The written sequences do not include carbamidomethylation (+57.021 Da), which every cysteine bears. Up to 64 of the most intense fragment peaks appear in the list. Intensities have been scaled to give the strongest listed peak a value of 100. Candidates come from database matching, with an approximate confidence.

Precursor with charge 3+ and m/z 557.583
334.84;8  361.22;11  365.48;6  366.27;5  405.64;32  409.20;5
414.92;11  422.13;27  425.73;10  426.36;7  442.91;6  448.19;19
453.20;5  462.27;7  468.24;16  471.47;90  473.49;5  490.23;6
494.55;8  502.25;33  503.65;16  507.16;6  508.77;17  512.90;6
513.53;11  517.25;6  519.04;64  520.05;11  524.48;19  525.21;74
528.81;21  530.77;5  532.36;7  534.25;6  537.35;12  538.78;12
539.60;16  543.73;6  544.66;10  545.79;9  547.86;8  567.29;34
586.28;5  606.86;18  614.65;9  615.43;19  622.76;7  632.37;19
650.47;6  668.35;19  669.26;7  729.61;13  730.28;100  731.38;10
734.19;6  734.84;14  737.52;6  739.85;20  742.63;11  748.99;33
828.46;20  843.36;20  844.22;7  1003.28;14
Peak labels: y2 (361.22); y3 (448.19); y5 (730.28); y6 (843.36); y6++ (422.13); y7 (1003.28); y7++ (502.25); b4 (468.24); b5 (567.29); b6 (668.35); b6++ (334.84); b7 (828.46); b7++ (414.92); b8++ (471.47); b9++ (528.81); b12++ (748.99); y4-H3PO4 (517.25); y5-H3PO4 (632.37); y7-H3PO4++ (453.20); y8-H2O++ (543.73); y12-H3PO4++ (729.61); b7-H2O++ (405.64); b8-H2O++ (462.27); b11-H3PO4++ (606.86); b12-H2O++ (739.85); precursor-H3PO4+++ (525.21); b6 13C (669.26); y5 13C (731.38); y6 13C (844.22)
Top hit: DRPVVTCLDS[Phospho]SWR
Posterior probability: 65%
Competing matches: DRPVVTCLDSS[Phospho]WR [30%]

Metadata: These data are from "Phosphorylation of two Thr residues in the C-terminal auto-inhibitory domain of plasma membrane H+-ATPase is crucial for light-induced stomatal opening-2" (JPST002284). The biological material was derived from Arabidopsis thaliana. Proteolysis: trypsin. What were the spectra measured on? LTQ Orbitrap. Low-resolution MS/MS; allow 0.5 m/z on fragment masses.